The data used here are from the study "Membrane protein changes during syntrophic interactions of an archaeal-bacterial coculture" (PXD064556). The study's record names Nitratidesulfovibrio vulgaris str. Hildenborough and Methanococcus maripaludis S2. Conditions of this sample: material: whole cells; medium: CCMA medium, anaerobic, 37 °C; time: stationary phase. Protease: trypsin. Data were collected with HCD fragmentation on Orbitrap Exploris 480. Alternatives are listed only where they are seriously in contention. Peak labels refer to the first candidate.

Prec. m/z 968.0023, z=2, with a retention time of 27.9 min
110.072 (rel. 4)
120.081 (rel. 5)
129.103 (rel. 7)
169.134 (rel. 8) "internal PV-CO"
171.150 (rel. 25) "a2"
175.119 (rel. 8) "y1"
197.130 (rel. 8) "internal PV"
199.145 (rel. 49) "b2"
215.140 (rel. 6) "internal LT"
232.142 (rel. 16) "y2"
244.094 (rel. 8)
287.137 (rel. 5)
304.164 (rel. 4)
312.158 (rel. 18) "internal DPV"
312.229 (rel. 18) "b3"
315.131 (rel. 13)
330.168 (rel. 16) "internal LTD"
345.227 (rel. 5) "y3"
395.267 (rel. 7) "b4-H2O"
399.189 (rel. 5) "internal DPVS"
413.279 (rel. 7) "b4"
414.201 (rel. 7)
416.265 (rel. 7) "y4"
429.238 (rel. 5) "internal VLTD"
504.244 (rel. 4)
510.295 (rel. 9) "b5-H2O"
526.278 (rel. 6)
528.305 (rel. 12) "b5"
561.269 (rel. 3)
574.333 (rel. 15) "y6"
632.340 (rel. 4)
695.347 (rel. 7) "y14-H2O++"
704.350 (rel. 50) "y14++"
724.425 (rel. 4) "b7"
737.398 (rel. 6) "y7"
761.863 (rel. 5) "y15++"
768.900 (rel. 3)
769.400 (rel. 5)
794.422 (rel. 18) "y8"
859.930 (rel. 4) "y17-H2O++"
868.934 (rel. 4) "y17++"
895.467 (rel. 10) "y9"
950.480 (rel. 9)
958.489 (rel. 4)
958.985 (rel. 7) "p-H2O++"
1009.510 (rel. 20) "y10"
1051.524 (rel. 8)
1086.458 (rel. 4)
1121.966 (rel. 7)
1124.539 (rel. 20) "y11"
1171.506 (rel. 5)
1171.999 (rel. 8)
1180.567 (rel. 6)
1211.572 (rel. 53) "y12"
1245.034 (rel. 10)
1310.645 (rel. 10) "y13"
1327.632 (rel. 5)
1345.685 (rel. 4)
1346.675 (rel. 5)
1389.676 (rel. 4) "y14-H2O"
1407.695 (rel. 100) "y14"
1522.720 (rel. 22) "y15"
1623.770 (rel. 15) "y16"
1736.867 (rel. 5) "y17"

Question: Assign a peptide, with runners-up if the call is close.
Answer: VVLTDPVSDNTGYGTAIGR
Confidence: 0.99

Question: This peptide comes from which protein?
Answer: FAD-dependent protein C-terminal domain-containing protein (DVU_0637, Q72EE1, Nitratidesulfovibrio vulgaris), residues 307 to 325.

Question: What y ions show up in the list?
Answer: y1, y2, y3, y4, y6, y7, y8, y9, y10, y11, y12, y13, y14, y15, y16 and y17.

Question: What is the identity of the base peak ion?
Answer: It is y14 at m/z 1407.695: the last 14 residues (PVSDNTGYGTAIGR), charge 1+.